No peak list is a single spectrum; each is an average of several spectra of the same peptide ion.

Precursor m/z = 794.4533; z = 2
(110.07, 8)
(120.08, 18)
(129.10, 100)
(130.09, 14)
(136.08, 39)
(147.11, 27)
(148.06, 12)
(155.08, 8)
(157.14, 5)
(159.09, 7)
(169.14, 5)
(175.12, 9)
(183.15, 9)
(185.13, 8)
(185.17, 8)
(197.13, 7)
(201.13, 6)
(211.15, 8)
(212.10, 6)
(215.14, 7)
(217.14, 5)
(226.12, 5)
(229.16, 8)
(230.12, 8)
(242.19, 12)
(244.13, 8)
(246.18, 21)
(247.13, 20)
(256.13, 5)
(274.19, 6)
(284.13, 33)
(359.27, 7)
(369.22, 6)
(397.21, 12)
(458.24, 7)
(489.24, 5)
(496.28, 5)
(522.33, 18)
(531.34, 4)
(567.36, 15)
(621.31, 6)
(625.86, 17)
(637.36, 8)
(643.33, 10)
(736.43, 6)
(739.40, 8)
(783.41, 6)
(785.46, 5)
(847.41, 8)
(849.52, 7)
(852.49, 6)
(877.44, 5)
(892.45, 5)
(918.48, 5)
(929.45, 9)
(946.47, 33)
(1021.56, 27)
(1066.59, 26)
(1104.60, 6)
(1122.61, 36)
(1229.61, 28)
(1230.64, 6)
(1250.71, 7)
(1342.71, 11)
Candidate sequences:
1) Q(pyro)LIKTGDIVDYLVK: firm, 99%
Mods: cyclisation to pyroglutamate on Q1; Elemental formula: C74H122N16O22; Calculated monoisotopic mass: 1586.8920 Da; Cleavages seen: 10 of 13; Order taken from the database: Q1-I3, G6-D7
Fragment annotation: 129.10 y1-H2O+, 136.08 imm. Y, 1122.61 y10+, 1021.56 y9+, 147.11 y1+, 1066.59 b10+, 246.18 y2+, 522.33 y4+, 625.86 y11++, 567.36 b5+, 130.09 y1-NH3+, 242.19 internal IK, 739.40 b7+, 229.16 y2-NH3+, 637.36 y5+, 849.52 y7+, 359.27 y3+, 197.13 a2+, 1250.71 y11+, 1104.60 y10-H2O+, 852.49 b8+, 736.43 y6+, 785.46 prec-H2O++

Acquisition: Source species: Escherichia coli. Acquired with HCD fragmentation.